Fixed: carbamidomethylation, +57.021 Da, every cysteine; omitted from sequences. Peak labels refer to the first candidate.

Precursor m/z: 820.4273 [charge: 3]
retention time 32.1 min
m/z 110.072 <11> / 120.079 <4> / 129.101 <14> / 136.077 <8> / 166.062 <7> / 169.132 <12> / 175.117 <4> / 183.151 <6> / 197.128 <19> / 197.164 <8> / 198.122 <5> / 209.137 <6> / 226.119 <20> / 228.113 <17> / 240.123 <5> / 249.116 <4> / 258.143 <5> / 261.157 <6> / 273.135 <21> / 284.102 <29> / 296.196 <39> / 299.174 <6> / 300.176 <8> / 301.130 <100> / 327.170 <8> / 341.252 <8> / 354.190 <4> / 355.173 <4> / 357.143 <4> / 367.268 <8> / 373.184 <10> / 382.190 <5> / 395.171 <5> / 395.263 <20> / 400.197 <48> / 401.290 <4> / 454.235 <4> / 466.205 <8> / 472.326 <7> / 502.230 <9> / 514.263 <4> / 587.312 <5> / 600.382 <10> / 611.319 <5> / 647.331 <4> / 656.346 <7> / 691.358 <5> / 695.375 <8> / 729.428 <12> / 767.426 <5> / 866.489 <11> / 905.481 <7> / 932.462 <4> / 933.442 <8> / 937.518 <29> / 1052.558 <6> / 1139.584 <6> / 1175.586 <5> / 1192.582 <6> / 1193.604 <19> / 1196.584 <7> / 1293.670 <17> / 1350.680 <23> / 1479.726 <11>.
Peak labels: b2 301.130 | b3 400.197 | internal VPV 296.196 | y8 937.518 | y13 1350.680 | a2 273.135 | internal VPVV 395.263 | internal VP 197.128 | y12 1293.670 | y6 729.428 | y7 866.489 | imm H 110.072 | y14 1479.726 | y5 600.382 | imm Y 136.077 | b6 695.375 | internal AHEQ 466.205 | y11 1196.584 | y4 472.326 | y10 1139.584 | y9 1052.558 | internal HEQ 395.171 | b3-H2O 382.190 | b4-H2O 2+ 240.123 | internal PGSD 357.143 | y3 401.290 | y12 2+ 647.331 | y1 175.117
Likeliest peptide: YHVPVVVVSEGPGSDAHEQAILR (firm, 99%)
Modifications: none
Chemical formula: C109H171N31O34
Theoretical neutral mass: 2458.2605 Da
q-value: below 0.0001
Protein match: Dolichyl-diphosphooligosaccharide--protein glycosyltransferase subunit 2 (RPN2, A0A5F9CCA2)
Organism: Oryctolagus cuniculus

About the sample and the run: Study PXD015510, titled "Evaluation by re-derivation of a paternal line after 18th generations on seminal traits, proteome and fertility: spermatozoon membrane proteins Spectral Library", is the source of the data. The sample was taken from Oryctolagus cuniculus cuniculus. The study asks whether 18 generations of selection for daily growth in a paternal rabbit line changed seminal traits, seminal plasma and sperm proteome, and fertility, comparing two groups re-derived from vitrified embryos. This dataset is the spectral library for spermatozoon membrane proteins, built from a pool of all membrane samples. Sample details: strain: paternal line R; material: spermatozoa. The protein sample was treated with trypsin for digestion. Mass spectrometer used: TripleTOF 5600.